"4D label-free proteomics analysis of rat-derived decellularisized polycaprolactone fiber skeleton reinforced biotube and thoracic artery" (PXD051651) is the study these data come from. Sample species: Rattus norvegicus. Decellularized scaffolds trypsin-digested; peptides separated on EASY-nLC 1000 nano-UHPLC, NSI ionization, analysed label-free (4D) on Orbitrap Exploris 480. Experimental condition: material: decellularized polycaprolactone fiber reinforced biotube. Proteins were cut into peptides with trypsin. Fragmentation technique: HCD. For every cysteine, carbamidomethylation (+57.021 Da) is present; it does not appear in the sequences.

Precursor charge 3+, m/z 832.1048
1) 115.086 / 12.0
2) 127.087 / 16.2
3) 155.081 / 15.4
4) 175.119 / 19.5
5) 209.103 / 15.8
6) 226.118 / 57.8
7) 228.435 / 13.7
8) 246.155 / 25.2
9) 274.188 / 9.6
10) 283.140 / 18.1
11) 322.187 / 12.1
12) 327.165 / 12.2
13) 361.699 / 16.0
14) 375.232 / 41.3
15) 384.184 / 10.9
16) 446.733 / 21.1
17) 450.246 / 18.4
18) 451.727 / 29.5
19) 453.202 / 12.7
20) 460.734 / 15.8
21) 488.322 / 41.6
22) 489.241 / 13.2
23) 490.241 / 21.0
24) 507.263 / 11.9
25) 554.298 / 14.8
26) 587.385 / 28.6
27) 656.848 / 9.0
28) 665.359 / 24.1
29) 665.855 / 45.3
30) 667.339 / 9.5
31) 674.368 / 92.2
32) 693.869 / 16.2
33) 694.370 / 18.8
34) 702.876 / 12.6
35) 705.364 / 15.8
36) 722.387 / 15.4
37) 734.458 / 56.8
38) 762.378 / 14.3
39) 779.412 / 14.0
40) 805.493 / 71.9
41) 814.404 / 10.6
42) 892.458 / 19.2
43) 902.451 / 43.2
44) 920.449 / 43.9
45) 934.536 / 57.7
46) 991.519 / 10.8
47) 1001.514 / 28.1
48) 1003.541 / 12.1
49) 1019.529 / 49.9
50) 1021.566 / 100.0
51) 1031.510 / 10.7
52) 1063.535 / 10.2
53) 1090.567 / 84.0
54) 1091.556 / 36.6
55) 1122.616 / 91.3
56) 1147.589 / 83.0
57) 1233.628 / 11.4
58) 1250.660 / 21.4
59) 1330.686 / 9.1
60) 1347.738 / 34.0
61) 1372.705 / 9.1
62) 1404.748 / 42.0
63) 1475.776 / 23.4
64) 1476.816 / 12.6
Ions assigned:
m/z 175.119: y1
m/z 274.188: y2
m/z 375.232: y3
m/z 488.322: y4
m/z 587.385: y5
m/z 734.458: y6
m/z 805.493: y7
m/z 934.536: y8
m/z 1021.566: y9
m/z 1122.616: y10
m/z 1250.660: y11
m/z 1347.738: y12
m/z 674.368: y12++
m/z 1404.748: y13
m/z 702.876: y13++
m/z 1475.776: y14
m/z 209.103: b2
m/z 322.187: b3
m/z 450.246: b4
m/z 507.263: b5
m/z 705.364: b7
m/z 762.378: b8
m/z 920.449: b10
m/z 460.734: b10++
m/z 1019.529: b11
m/z 1090.567: b12
m/z 1147.589: b13
m/z 1372.705: b15
m/z 1003.541: y9-H2O
m/z 1233.628: y11-NH3
m/z 1330.686: y12-NH3
m/z 665.359: y12-H2O++
m/z 665.855: y12-NH3++
m/z 693.869: y13-H2O++
m/z 694.370: y13-NH3++
m/z 779.412: y15-NH3++
m/z 490.241: b5-NH3
m/z 902.451: b10-H2O
m/z 451.727: b10-H2O++
m/z 1001.514: b11-H2O
m/z 892.458: a10
m/z 127.087: GP-CO internal
m/z 155.081: GP internal
m/z 226.118: PQ internal
m/z 283.140: QGP internal
m/z 327.165: PQT internal
m/z 384.184: QGPT internal
Peptide call: AHLQGPTGASVAGPQTSEAFVITVR [99%]
Formula: C109H176N32O35
Calculated monoisotopic mass: 2493.2976 Da
Intensity explained: 86%
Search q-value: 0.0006
Organism: Rattus norvegicus
Residues whose order the peaks leave open: A1-H2, P6-T7, A9-S10